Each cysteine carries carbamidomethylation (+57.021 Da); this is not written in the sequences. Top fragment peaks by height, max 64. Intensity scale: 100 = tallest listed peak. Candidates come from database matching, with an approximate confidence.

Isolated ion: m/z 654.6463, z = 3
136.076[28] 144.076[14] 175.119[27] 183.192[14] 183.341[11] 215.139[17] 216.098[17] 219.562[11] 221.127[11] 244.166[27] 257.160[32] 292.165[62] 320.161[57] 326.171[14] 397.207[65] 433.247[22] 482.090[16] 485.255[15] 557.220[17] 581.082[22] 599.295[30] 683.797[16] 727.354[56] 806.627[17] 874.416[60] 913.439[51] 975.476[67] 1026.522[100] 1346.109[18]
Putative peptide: EESQTLADITFQNYFR 90%
Modifications: none
Chemical formula: C87H128N22O30
Precursor mass error: +0.2 ppm
Share of listed intensity explained: 33%
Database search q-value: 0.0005
Protein match: Protein translocase subunit SecA (secA, O25475)
Precursor neutral mass: 1960.917 Da
Fragment matches: y1 175.119; y3 485.255; y4 599.295; y5 727.354; y6 874.416; y7 975.476; b5-H2O 557.220; Imm-Y 136.076

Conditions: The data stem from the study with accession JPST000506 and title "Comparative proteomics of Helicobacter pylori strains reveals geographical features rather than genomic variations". The proteins underwent trypsin digestion.